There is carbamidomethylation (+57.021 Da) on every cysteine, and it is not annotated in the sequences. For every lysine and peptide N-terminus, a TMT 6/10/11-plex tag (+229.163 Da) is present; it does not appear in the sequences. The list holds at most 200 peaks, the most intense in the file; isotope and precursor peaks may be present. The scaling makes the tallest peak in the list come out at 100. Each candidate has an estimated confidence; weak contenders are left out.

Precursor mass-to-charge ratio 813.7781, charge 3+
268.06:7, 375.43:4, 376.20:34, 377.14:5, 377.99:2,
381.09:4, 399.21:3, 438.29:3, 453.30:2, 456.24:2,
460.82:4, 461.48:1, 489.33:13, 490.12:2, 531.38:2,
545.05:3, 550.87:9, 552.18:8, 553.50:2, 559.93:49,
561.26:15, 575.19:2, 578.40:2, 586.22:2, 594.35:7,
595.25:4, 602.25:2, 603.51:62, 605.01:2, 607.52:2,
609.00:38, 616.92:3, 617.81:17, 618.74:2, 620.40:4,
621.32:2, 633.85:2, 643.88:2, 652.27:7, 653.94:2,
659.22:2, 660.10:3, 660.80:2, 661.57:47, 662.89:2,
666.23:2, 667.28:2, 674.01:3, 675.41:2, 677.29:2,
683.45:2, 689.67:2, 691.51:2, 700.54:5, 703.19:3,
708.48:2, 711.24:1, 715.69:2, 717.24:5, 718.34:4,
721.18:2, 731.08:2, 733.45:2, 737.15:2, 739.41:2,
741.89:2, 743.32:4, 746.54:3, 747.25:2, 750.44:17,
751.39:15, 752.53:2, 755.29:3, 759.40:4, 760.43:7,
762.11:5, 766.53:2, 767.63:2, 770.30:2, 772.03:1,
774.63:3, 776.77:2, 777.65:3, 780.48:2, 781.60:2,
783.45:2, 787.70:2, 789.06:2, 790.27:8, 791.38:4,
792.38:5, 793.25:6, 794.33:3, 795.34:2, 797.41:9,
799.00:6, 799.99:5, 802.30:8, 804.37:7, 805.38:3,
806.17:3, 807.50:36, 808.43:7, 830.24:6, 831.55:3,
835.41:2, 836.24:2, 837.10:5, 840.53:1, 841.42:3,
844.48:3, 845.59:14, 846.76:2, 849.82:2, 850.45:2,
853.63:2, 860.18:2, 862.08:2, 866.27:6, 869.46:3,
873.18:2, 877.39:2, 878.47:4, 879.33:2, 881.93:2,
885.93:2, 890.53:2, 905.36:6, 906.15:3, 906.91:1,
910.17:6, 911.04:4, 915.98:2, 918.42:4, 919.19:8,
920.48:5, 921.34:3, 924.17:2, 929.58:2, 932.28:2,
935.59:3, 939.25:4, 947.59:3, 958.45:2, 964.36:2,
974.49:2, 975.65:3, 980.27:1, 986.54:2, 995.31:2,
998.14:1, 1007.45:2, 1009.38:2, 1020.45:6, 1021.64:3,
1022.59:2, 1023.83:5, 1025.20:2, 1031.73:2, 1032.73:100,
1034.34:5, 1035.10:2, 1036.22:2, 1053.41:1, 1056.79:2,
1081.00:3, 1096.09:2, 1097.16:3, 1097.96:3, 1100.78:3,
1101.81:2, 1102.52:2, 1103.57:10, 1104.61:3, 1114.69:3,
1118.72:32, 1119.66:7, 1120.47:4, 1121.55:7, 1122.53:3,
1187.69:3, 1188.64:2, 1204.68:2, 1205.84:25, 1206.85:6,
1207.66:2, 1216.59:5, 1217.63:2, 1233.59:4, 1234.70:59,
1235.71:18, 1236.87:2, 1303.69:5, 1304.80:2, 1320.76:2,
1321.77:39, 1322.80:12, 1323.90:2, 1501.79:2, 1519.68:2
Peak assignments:
y1: 376.20
y2: 489.33
y4: 750.44
y5: 807.50
y8: 1118.72
y8²⁺: 559.93
y9: 1205.84
b5: 792.38
b7: 1020.45
b8: 1121.55
b8²⁺: 561.26
b9: 1234.70
b9²⁺: 617.81
b10: 1321.77
b10²⁺: 661.57
b14²⁺: 845.59
b17²⁺: 1032.73
b8-H2O: 1103.57
b9-H2O²⁺: 609.00
y3 or y9²⁺: 603.51
y5+i: 808.43
y8+i: 1119.66
b8+i: 1122.53
y9+i: 1206.85
b9+i: 1235.71
b10+i: 1322.80
Likeliest peptide: FNGEDIDTISPTLGFNIK (0.99)
Mods: only the fixed ones; Formula: C105[13C]8H177N23[15N]2O34; Explained intensity: 56%; Bonds covered: 9 of 17; Residues the ladder does not order: F1-D5, I6-D7, P11-L13, F15-N16

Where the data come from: The specimen is from Homo sapiens. The sample was digested using trypsin. Data were collected with CID fragmentation on Orbitrap Fusion. Expect fragment mass errors of up to 0.5 m/z.